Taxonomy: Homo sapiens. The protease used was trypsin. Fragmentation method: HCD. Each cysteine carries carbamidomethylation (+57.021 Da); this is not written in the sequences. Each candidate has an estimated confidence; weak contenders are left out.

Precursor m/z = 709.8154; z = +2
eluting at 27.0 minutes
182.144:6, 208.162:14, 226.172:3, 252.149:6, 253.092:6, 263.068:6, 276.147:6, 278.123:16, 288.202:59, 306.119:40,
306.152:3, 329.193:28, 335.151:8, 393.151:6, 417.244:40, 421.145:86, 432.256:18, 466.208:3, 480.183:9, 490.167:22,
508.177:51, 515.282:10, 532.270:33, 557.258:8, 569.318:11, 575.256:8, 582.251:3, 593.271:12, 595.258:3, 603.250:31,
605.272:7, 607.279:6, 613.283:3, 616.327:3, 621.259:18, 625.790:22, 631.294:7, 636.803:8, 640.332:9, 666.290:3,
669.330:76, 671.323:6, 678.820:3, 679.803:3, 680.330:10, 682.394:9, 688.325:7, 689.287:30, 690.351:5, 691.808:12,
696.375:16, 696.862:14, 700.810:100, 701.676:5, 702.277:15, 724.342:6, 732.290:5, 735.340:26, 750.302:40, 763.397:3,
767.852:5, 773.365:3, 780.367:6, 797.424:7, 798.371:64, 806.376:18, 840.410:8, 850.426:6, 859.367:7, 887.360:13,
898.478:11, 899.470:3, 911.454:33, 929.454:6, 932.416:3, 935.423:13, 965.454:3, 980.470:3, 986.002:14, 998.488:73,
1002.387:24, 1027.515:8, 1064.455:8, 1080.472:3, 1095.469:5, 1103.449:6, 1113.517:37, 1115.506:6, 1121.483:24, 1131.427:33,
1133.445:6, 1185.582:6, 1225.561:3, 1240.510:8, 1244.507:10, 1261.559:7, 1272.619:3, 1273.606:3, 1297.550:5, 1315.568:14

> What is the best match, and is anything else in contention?
(pyro)-QGHDSLEHDELR - 99%

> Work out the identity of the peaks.
int HD at 253.092, a3 at 278.123, y2 at 288.202, b3 at 306.119, a4 at 393.151, y3 at 417.244, b4 at 421.145, a5 at 480.183, b5-H2O at 490.167, b5 at 508.177, y4 at 532.270, y9^2+ at 557.258, b6-H2O at 603.250, b6 at 621.259, y10^2+ at 625.790, y5 at 669.330, parent-H2O^2+ at 700.810, b7-H2O at 732.290, b7 at 750.302, y6-H2O at 780.367, y6 at 798.371, a8 at 859.367, b8 at 887.360, y7 at 911.454, y8-H2O at 980.470, y8 at 998.488, b9 at 1002.387, y9 at 1113.517, b10 at 1131.427, b11 at 1244.507

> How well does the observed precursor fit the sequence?
The calculated m/z is 709.8184, so the error is -4.2 ppm.